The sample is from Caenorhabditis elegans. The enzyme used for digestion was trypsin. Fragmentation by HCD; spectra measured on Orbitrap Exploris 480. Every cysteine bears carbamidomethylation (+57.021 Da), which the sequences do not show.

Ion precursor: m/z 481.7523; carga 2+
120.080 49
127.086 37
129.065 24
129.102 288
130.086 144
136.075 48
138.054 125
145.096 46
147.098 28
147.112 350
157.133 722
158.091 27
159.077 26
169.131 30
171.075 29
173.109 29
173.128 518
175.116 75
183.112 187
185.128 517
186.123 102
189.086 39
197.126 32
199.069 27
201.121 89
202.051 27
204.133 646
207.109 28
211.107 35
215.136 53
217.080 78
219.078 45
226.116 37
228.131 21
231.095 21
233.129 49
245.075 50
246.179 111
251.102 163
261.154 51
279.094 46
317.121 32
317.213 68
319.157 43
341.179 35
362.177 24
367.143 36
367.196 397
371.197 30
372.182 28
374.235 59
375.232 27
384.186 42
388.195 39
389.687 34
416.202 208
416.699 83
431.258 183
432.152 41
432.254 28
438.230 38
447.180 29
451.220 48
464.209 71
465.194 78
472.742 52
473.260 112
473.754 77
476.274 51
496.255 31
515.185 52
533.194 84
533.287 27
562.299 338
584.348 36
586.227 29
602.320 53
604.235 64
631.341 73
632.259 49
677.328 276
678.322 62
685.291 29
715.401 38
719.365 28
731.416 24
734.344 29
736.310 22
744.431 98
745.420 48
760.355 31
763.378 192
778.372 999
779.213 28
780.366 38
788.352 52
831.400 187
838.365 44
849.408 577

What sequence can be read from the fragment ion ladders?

The precursor at m/z 481.7523 with charge 2+ has a neutral mass of 961.490 Da.

The y series goes from the C-terminus, and its starting value is water plus a proton (19.018):
y1 147.112: +128.094 = K
y2 246.179: +99.067 = V
y3 317.213: +71.034 = A
y4 374.235: +57.022 = G
y5 431.258: +57.023 = G
y6 562.299: +131.041 = M
y7 677.328: +115.029 = D
y8 778.372: +101.044 = T
y9 849.408: +71.036 = A
Last y ion to MH+: 113.09 = L/I

The peptide assignment is IATDMGGAVK, for which the calculated mass is 961.490 Da. The ladders do not distinguish L from I.

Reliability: 99%
Peak identities: 129.065 is int(GA), 129.102 is y1-H2O, 130.086 is y1-NH3, 147.112 is y1, 157.133 is a2, 185.128 is b2, 189.086 is int(TD-CO), 199.069 is int(TD-H2O), 217.080 is int(TD), 228.131 is int(GAV), 246.179 is y2, 317.213 is y3, 374.235 is y4, 389.687 is y8(2+), 416.202 is y9-H2O(2+), 416.699 is y9-NH3(2+), 431.258 is y5, 472.742 is parent-H2O(2+), 562.299 is y6, 677.328 is y7, 760.355 is y8-H2O, 778.372 is y8, 831.400 is y9-H2O, 849.408 is y9